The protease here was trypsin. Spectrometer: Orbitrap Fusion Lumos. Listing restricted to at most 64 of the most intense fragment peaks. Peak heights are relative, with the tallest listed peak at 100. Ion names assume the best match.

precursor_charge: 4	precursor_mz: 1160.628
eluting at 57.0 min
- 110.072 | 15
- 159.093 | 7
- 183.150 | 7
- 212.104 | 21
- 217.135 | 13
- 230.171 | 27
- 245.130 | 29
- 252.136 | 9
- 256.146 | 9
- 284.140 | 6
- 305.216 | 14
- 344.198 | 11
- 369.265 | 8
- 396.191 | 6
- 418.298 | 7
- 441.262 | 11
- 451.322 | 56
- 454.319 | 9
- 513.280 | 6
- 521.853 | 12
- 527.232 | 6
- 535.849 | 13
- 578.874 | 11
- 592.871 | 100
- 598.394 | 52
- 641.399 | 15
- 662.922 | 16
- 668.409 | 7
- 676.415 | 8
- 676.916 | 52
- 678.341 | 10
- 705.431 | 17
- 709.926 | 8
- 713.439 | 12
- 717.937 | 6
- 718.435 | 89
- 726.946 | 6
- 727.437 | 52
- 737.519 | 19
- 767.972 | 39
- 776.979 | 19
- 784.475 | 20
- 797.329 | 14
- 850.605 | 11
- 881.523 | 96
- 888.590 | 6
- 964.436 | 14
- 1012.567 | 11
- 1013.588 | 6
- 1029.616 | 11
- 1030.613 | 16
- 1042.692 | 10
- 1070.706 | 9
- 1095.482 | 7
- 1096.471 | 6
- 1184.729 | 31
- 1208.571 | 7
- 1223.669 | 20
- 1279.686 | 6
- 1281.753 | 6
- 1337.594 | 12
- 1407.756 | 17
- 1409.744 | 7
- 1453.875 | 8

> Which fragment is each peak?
{"y1": 451.32, "y2": 598.39, "y3": 784.48, "y4": 881.52, "y4 2+": 441.26, "y5": 1012.57, "y7": 1223.67, "y9": 1407.76, "b1": 737.52, "b1 2+": 369.27, "b2": 850.61, "b3 2+": 454.32, "b4": 1070.71, "b4 2+": 535.85, "b5": 1184.73, "b5 2+": 592.87, "b6 2+": 641.40, "b7 2+": 676.92, "b8": 1453.88, "b8 2+": 727.44, "b9 2+": 776.98, "b7-NH3 2+": 668.41, "b8-H2O 2+": 718.44, "b9-H2O 2+": 767.97, "a4": 1042.69, "int(NP)": 212.10, "int(PF-CO)": 217.14, "int(PF)": 245.13, "int(PW-CO)": 256.15, "int(PW)": 284.14, "int(VPF)": 344.20, "int(PSPN)": 396.19, "int(PSPNM)": 527.23, "int(PISGWH)": 678.34, "imm H": 110.07, "imm W": 159.09, "whole tag": 305.22}

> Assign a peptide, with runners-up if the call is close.
[TMTpro]-K[TMTpro]IGYNPATVPFVPISGWHGDNMLEPSPNMPWFK[TMTpro] (confidence 0.99)

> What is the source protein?
Elongation factor 1-alpha 2 (Eef1a2, P62631), residues 180 to 212.

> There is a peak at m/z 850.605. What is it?
The peak at m/z 850.605 is assigned to b2, which represents the first 2 residues (KI), charge 1+.

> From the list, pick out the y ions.
y1, y2, y3, y4, y5, y7 and y9.